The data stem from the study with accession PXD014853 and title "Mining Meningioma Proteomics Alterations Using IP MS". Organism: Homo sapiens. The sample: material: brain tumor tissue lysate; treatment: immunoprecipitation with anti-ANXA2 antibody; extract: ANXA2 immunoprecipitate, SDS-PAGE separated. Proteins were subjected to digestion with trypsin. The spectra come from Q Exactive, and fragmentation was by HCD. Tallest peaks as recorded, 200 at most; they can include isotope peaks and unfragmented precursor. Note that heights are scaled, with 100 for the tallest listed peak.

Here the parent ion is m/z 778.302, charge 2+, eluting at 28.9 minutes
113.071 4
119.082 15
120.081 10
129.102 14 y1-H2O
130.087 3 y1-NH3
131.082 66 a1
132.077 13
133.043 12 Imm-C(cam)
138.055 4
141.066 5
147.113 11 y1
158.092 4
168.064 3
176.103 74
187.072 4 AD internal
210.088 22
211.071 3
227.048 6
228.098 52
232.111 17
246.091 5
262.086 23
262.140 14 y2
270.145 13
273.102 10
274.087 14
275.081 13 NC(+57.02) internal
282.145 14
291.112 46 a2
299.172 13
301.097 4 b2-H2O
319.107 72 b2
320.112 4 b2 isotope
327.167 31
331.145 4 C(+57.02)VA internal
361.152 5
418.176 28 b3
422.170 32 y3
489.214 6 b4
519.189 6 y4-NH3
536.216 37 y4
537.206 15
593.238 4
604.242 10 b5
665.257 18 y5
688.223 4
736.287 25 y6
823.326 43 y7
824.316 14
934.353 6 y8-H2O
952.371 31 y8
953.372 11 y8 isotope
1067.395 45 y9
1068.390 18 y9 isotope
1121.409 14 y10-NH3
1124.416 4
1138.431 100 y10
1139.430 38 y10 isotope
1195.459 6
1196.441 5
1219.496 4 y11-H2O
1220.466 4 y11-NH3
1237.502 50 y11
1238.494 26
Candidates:
* (+57.02)-TC(+57.02)VADESAENC(+57.02)DK [80%]
* anything else [20%]